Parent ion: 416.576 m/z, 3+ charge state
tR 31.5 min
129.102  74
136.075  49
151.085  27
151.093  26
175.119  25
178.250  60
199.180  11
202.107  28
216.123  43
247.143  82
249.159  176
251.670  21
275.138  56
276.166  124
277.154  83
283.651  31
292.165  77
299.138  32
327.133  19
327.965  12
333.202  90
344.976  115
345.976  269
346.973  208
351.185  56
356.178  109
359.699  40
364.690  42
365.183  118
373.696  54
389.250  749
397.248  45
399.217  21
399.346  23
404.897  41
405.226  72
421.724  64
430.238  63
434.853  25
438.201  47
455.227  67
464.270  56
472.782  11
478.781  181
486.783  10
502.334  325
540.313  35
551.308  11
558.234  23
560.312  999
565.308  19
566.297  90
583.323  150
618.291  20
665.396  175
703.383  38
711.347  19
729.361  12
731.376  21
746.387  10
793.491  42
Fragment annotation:
y(1): 175.119
y(2): 276.166
y(3): 389.250
y(4): 502.334
y(4)++: 251.670
y(5): 665.396
y(5)++: 333.202
y(6): 793.491
y(6)++: 397.248
y(7)++: 478.781
y(8)++: 560.312
b(2): 292.165
b(3): 455.227
b(4): 583.323
b(5): 746.387
b(5)++: 373.696
b(6)++: 430.238
b(7)++: 486.783
y(8)-H2O++: 551.308
b(2)-NH3: 275.138
b(3)-NH3: 438.201
b(4)-H2O: 565.308
b(4)-NH3: 566.297
b(4)-NH3++: 283.651
b(5)-NH3: 729.361
b(5)-H2O++: 364.690
b(5)-NH3++: 365.183
b(6)-NH3++: 421.724
int. YI-CO: 249.159
int. YI: 277.154
int. YY-CO: 299.138
int. YY: 327.133
int. YYKY: 618.291
Imm-Y: 136.075
Possible peptides:
1. KYYKYILTR (almost certain)
Modified residues: none
Molecular formula: C61H94N14O14
Measured neutral mass: 1246.706 Da
Order not shown by the fragments: none

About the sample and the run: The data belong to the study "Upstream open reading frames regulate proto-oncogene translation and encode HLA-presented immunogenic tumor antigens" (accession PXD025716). The sample was obtained from Homo sapiens. Conditions of this sample: material: CD34-enriched hematopoietic progenitor cells from mobilized blood; clinical group: benign (no hematological malignancy); extract: HLA class I peptides (W6/32 immunoaffinity); method: nano-LC-MS/MS, Orbitrap Fusion Lumos, CID, positive. Proteolytic digestion was not part of the sample preparation. MS2 fragmentation method: CID.